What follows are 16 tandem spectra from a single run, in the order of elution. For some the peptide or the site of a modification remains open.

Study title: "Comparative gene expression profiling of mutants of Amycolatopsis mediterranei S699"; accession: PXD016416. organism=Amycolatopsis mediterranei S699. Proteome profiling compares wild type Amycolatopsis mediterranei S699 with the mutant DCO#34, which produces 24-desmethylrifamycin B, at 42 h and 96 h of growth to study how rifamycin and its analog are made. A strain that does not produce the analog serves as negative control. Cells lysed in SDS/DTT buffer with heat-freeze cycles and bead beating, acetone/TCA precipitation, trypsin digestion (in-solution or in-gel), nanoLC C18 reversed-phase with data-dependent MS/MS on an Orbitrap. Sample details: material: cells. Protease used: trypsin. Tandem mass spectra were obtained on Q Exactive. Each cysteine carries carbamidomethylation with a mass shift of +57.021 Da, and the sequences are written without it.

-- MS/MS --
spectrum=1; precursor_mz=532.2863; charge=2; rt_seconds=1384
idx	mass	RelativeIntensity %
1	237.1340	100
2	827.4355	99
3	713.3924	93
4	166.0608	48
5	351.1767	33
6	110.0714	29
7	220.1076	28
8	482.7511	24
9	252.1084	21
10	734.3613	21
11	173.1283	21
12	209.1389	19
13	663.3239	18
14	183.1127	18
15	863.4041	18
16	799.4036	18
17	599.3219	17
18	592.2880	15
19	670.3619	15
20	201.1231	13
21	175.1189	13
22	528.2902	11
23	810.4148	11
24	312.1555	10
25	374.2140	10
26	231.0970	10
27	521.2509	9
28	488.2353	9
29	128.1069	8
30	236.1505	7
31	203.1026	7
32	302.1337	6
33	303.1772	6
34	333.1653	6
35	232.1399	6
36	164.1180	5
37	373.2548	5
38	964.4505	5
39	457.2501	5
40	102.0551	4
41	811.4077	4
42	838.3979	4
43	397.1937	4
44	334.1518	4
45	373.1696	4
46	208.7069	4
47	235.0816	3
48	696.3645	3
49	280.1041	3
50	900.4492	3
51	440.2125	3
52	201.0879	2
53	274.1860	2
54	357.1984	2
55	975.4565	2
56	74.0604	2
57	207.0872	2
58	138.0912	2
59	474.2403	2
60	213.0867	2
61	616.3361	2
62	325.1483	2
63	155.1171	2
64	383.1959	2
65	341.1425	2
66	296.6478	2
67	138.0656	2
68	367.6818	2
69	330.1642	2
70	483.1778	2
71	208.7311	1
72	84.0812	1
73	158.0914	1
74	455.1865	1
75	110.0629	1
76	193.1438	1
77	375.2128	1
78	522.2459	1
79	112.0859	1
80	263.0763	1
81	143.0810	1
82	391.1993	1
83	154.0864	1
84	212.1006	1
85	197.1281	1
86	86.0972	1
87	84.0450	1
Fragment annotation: {"175.1189": "y1", "274.1860": "y2", "373.2548": "y3", "616.3361": "y5", "713.3924": "y6", "357.1984": "y6^2", "827.4355": "y7", "482.7511": "y8^2", "237.1340": "b2", "351.1767": "b3", "158.0914": "y1-NH3", "696.3645": "y6-NH3", "810.4148": "y7-NH3", "474.2403": "y8-NH3^2", "333.1653": "b3-H2O", "334.1518": "b3-NH3", "209.1389": "a2", "212.1006": "internal NP", "252.1084": "internal HN", "341.1425": "internal PNE", "440.2125": "internal PNEV", "455.1865": "internal NPNE", "84.0450": "immonium E-H2O", "102.0551": "immonium E", "110.0714": "immonium H", "112.0859": "immonium R-NH3"}
Sequence: VHNPNEVVR
Est. probability: 0.99
Not ruled out: -
Formula: C45H74N16O14 | Calculated monoisotopic mass: 1062.5570 Da | Backbone bonds with an ion: 7 of 8
Probable second peptide in the scan: VTEAAAM(ox)AAGR (2+, m/z 532.26): b2 201.1231, y2 232.1399, y3 303.1772, b3 330.1642, y4 374.2140, y5 521.2509, y6 592.2880, y7 663.3239, y8 734.3613, y9 863.4041, y10 964.4505

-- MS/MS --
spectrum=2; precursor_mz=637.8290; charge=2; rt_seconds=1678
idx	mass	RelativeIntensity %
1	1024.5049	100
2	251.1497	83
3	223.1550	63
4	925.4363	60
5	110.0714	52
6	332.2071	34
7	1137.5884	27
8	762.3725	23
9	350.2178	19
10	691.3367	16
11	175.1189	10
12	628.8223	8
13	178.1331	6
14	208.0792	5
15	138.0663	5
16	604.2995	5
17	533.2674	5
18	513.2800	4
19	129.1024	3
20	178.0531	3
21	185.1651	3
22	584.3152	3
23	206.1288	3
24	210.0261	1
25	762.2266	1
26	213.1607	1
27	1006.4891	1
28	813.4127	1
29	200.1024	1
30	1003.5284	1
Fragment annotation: {"175.1189": "y1", "533.2674": "y5", "604.2995": "y6", "691.3367": "y7", "762.3725": "y8", "925.4363": "y9", "1024.5049": "y10", "1137.5884": "y11", "251.1497": "b2", "350.2178": "b3", "513.2800": "b4", "584.3152": "b5", "1006.4891": "y10-H2O", "332.2071": "b3-H2O", "223.1550": "a2", "628.8223": "p-H2O^2", "185.1651": "internal LV-CO", "213.1607": "internal LV", "110.0714": "immonium H"}
Sequence: HLVYASAAASER
Est. probability: 0.99
Not ruled out: -
Formula: C55H87N17O18 | Calculated monoisotopic mass: 1273.6415 Da | Backbone bonds with an ion: 8 of 11

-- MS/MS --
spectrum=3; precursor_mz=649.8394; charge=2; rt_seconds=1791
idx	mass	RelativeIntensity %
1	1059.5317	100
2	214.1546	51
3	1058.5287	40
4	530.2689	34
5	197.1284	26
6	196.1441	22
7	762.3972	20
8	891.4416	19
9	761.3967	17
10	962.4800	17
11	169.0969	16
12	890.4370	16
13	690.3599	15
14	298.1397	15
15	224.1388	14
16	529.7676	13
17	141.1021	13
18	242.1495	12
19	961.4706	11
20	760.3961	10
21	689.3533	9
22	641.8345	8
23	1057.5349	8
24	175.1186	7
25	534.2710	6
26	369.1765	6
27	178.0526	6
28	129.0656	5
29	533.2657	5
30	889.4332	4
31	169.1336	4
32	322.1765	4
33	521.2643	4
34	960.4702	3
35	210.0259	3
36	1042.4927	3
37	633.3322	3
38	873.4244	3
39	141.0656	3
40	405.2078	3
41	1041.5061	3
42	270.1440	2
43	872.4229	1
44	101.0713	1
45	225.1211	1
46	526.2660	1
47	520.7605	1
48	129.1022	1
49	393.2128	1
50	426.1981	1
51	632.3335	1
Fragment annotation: {"175.1186": "y1", "405.2078": "y3", "533.2657": "y4", "632.3335": "y5", "689.3533": "y6", "760.3961": "y7", "889.4332": "y8", "960.4702": "y9", "242.1495": "b2", "224.1388": "b2-H2O", "225.1211": "b2-NH3", "322.1765": "b3-NH3", "393.2128": "b4-NH3", "521.2643": "b5-H2O", "101.0713": "a1", "214.1546": "a2", "298.1397": "internal PAE", "369.1765": "internal PAEA", "426.1981": "internal PAEAG"}
Sequence: QLPAEAGVQTER
Est. probability: 0.99
Not ruled out: -
Formula: C54H91N17O20 | Calculated monoisotopic mass: 1297.6626 Da | Backbone bonds with an ion: 9 of 11

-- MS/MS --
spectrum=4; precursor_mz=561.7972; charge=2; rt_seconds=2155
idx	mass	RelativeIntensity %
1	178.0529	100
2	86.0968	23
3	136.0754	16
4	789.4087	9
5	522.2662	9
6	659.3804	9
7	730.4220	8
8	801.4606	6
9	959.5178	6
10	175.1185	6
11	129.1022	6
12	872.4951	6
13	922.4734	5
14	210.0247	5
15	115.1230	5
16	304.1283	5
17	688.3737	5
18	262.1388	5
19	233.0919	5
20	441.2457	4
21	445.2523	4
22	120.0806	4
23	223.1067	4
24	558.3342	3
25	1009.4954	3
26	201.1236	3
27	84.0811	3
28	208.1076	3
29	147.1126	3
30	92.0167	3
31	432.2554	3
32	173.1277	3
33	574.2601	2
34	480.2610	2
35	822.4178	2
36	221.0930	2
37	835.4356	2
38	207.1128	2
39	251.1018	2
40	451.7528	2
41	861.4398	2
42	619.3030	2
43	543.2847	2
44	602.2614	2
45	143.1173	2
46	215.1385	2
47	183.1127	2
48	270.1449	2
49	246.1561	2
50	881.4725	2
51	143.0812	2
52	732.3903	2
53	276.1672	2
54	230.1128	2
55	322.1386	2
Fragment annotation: {"175.1185": "y1", "445.2523": "y4", "558.3342": "y5", "659.3804": "y6", "730.4220": "y7", "801.4606": "y8", "872.4951": "y9", "959.5178": "y10", "480.2610": "y10^2", "251.1018": "b2", "322.1386": "b3", "233.0919": "b2-H2O", "304.1283": "b3-H2O", "223.1067": "a2", "230.1128": "internal SAA", "86.0968": "immonium L/I", "136.0754": "immonium Y"}
Sequence: YSAAATIAAQR
Est. probability: 0.99
Not ruled out: -
Formula: C48H79N15O16 | Calculated monoisotopic mass: 1121.5829 Da | Backbone bonds with an ion: 8 of 10

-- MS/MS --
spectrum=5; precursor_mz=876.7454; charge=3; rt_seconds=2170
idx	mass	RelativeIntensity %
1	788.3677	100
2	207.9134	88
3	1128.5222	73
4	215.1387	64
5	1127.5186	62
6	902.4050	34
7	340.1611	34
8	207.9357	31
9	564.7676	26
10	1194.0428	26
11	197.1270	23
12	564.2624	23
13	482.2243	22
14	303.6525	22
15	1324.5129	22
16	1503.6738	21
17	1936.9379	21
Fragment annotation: {"788.3677": "y6", "902.4050": "y7", "1127.5186": "y9", "564.2624": "y9^2", "482.2243": "b5-H2O", "215.1387": "a2", "340.1611": "internal PNQ", "564.7676": "y9^2 iso1", "1128.5222": "y9 iso1"}
Sequence: EIEGAWKPNQYANPQNPESHYR
Est. probability: 0.60
Not ruled out: -

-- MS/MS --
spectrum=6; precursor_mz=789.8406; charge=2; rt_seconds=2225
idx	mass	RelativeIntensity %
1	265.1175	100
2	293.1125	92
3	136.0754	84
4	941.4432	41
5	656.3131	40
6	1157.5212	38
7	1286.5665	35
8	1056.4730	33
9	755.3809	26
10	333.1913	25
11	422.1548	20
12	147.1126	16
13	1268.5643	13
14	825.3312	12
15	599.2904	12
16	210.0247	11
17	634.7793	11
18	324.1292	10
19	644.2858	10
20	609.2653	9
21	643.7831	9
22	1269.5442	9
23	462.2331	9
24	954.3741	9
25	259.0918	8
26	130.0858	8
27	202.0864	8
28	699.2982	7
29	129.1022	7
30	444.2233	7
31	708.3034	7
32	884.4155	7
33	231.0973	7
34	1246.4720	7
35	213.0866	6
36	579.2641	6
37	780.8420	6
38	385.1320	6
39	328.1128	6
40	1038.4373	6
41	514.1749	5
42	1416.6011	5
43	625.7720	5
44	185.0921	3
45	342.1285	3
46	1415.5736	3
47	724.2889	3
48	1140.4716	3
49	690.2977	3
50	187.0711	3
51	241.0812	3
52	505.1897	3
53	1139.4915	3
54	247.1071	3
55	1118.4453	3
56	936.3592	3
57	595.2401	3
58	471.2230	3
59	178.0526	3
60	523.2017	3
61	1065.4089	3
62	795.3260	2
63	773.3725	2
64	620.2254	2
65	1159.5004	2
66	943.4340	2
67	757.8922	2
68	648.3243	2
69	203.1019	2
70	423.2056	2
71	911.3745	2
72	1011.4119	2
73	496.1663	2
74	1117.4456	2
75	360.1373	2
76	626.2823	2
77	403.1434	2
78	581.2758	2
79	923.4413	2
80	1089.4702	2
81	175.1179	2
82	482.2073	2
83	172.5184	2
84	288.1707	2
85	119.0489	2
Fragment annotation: {"147.1126": "y1", "333.1913": "y2", "462.2331": "y3", "599.2904": "y4", "656.3131": "y5", "755.3809": "y6", "884.4155": "y7", "941.4432": "y8", "471.2230": "y8^2", "1056.4730": "y9", "1157.5212": "y10", "579.2641": "y10^2", "1286.5665": "y11", "643.7831": "y11^2", "708.3034": "y12^2", "293.1125": "b2", "422.1548": "b3", "523.2017": "b4", "1117.4456": "b10", "1246.4720": "b11", "129.1022": "y1-H2O", "130.0858": "y1-NH3", "444.2233": "y3-H2O", "581.2758": "y4-H2O", "923.4413": "y8-H2O", "1268.5643": "y11-H2O", "1269.5442": "y11-NH3", "634.7793": "y11-H2O^2", "699.2982": "y12-H2O^2", "505.1897": "b4-H2O", "620.2254": "b5-H2O", "265.1175": "a2", "187.0711": "internal GE", "203.1019": "internal ET-CO", "213.0866": "internal ET-H2O", "231.0973": "internal ET", "241.0812": "internal EE-H2O", "259.0918": "internal EE", "324.1292": "internal GHE", "342.1285": "internal EET-H2O", "360.1373": "internal EET", "403.1434": "internal ETDG", "136.0754": "immonium Y", "644.2858": "y11^2 iso1", "1118.4453": "b10 iso1"}
Sequence: YEETDGEVGHEWK
Est. probability: 0.99
Not ruled out: -
Formula: C69H95N17O26 | Calculated monoisotopic mass: 1577.6634 Da | Backbone bonds with an ion: 12 of 12

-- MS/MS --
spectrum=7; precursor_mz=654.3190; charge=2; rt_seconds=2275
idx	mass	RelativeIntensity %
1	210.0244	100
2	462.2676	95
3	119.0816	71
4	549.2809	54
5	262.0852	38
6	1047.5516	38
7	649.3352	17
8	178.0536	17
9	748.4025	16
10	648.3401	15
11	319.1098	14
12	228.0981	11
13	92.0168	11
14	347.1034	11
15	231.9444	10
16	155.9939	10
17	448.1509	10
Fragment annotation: {"462.2676": "y4", "648.3401": "y6", "262.0852": "b2", "319.1098": "b3", "448.1509": "b4", "347.1034": "internal CGE"}
Sequence: TCGELVADPAFK
Est. probability: 0.90
Not ruled out: -
Formula: C57H90N14O19S | Calculated monoisotopic mass: 1306.6227 Da | Backbone bonds with an ion: 5 of 11

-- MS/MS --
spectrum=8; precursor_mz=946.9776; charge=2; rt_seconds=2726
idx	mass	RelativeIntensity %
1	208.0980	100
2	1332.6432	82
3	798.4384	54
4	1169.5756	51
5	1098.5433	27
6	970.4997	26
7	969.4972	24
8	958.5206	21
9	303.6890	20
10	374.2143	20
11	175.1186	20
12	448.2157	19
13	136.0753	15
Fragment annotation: {"175.1186": "y1", "374.2143": "y3", "798.4384": "y7", "969.4972": "y9", "1098.5433": "y10", "1169.5756": "y11", "1332.6432": "y12", "448.2157": "internal FSNV", "136.0753": "immonium Y", "970.4997": "y9 iso1"}
Sequence: IFSNVYAEGNPVLDAQR
Est. probability: 0.90
Not ruled out: -
Formula: C84H129N23O27 | Calculated monoisotopic mass: 1891.9428 Da | Backbone bonds with an ion: 7 of 16

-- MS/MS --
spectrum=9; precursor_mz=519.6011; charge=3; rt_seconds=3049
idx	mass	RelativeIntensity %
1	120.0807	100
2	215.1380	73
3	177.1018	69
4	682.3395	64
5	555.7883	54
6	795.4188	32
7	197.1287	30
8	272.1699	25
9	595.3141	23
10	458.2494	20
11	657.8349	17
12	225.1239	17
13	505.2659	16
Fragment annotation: {"272.1699": "y2", "458.2494": "y3", "595.3141": "y4", "682.3395": "y5", "795.4188": "y6", "505.2659": "y8^2", "555.7883": "y9^2", "657.8349": "y11^2", "225.1239": "b2-H2O", "215.1380": "a2", "120.0807": "immonium F"}
Sequence: ELGFTDVISHWPR
Est. probability: 0.99
Not ruled out: -
Formula: C72H105N19O20 | Calculated monoisotopic mass: 1555.7783 Da | Backbone bonds with an ion: 8 of 12

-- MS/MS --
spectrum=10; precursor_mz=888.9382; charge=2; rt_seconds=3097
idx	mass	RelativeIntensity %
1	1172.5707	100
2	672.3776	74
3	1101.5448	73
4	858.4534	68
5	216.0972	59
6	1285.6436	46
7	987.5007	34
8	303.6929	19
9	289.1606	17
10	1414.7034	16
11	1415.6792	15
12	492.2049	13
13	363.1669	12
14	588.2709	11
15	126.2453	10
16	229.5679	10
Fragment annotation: {"289.1606": "y2", "672.3776": "y6", "858.4534": "y7", "987.5007": "y8", "1101.5448": "y9", "1172.5707": "y10", "1285.6436": "y11", "1414.7034": "y12", "216.0972": "b2", "363.1669": "b3", "492.2049": "b4", "588.2709": "b5-NH3"}
Sequence: TNFELANEWGNLVNR
Est. probability: 0.99
Not ruled out: -
Formula: C78H117N23O25 | Calculated monoisotopic mass: 1775.8591 Da | Backbone bonds with an ion: 9 of 14

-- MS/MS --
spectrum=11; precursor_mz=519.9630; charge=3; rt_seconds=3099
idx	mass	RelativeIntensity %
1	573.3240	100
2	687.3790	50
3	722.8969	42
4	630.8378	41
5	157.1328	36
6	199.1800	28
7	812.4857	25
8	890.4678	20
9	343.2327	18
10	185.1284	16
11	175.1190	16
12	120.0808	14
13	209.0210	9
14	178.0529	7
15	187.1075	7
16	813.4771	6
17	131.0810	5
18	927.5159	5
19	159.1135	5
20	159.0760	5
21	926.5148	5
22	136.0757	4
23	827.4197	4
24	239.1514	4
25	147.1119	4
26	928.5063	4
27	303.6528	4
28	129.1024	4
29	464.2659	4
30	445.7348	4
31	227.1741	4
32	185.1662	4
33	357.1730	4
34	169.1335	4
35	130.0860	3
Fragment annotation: {"175.1190": "y1", "890.4678": "y8", "445.7348": "y8^2", "573.3240": "y10^2", "630.8378": "y11^2", "687.3790": "y12^2", "722.8969": "y13^2", "185.1284": "b2", "157.1328": "a2", "136.0757": "immonium Y"}
Sequence: LAIDVRPGEYAVVR
Est. probability: 0.90
Not ruled out: -
Formula: C70H116N20O20 | Calculated monoisotopic mass: 1556.8675 Da | Backbone bonds with an ion: 6 of 13

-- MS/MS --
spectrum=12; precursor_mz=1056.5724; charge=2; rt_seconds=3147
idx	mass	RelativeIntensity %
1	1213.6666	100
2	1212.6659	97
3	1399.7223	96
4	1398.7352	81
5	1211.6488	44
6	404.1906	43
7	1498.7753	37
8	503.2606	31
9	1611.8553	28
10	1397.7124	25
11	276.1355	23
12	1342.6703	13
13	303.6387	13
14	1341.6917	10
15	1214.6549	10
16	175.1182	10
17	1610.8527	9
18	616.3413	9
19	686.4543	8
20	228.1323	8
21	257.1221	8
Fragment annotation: {"175.1182": "y1", "686.4543": "y6", "1211.6488": "y11", "1397.7124": "y13", "276.1355": "b2", "404.1906": "b3", "503.2606": "b4", "616.3413": "b5"}
Sequence: FQQVLVGEPSPEDTIAILR
Est. probability: 0.90
Not ruled out: -
Formula: C95H154N24O30 | Calculated monoisotopic mass: 2111.1263 Da | Backbone bonds with an ion: 8 of 18

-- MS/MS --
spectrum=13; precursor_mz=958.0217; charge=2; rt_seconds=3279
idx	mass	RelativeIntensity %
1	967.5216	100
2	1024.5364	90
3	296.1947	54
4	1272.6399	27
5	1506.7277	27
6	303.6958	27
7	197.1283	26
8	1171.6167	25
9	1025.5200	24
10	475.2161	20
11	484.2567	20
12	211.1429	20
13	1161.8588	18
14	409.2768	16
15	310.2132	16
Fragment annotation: {"967.5216": "y9", "484.2567": "y9^2", "1024.5364": "y10", "1171.6167": "y11", "1272.6399": "y12", "1506.7277": "y14", "211.1429": "b2", "310.2132": "b3", "409.2768": "b4", "197.1283": "internal PV", "296.1947": "internal PVV"}
Sequence: IPVVSFTFGPPSPSDVLR
Est. probability: 0.90
Not ruled out: -
Formula: C90H139N21O25 | Calculated monoisotopic mass: 1914.0251 Da | Backbone bonds with an ion: 7 of 17

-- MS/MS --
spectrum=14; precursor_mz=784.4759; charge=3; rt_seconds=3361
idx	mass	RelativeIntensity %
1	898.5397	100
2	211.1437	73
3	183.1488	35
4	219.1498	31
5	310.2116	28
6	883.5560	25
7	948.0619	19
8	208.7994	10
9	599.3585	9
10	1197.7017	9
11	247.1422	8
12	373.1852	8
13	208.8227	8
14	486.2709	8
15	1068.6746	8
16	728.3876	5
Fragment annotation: {"883.5560": "y8", "1068.6746": "y10", "1197.7017": "y11", "599.3585": "y11^2", "898.5397": "y17^2", "948.0619": "y18^2", "247.1422": "b2", "219.1498": "a2", "183.1488": "internal PL-CO", "211.1437": "internal PL", "310.2116": "internal PLV", "373.1852": "internal PAGF", "486.2709": "internal PAGFL"}
Sequence: VFPLVPAGFLLEGKPVTLVQVK
Est. probability: 0.90
Not ruled out: -
Formula: C115H187N25O27 | Calculated monoisotopic mass: 2350.4028 Da | Backbone bonds with an ion: 6 of 21

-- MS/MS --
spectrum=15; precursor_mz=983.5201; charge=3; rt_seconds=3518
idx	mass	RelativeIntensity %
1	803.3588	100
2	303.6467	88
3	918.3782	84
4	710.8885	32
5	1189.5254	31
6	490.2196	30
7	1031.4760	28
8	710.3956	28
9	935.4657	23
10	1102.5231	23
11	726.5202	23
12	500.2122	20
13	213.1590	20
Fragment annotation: {"490.2196": "y4", "803.3588": "y7", "918.3782": "y8", "1031.4760": "y9", "1102.5231": "y10", "1189.5254": "y11", "213.1590": "b2", "710.3956": "b14^2"}
Sequence: VLTGGTDVHLVLVDLVQSALDGQQAEDR
Est. probability: 0.90
Not ruled out: -
Formula: C126H210N36O45 | Calculated monoisotopic mass: 2947.5251 Da | Backbone bonds with an ion: 8 of 27

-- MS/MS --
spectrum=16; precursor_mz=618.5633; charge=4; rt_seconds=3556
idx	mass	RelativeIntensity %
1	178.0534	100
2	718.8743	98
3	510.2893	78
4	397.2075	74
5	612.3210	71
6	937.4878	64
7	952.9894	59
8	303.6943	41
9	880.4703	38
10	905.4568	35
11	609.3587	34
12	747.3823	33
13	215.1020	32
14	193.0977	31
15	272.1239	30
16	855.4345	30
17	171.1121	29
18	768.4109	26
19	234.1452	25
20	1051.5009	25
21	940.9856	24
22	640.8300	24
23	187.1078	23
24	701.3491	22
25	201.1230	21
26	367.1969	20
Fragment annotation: {"367.1969": "y3", "937.4878": "y8", "640.8300": "y11^2", "905.4568": "y17^2", "940.9856": "y18^2", "215.1020": "b2", "272.1239": "b3", "187.1078": "a2"}
Sequence: VDGVGYATSGGKVDDIKDVLDGYK
Est. probability: 0.90
Not ruled out: -
Formula: C108H171N27O39 | Calculated monoisotopic mass: 2470.2227 Da | Backbone bonds with an ion: 7 of 23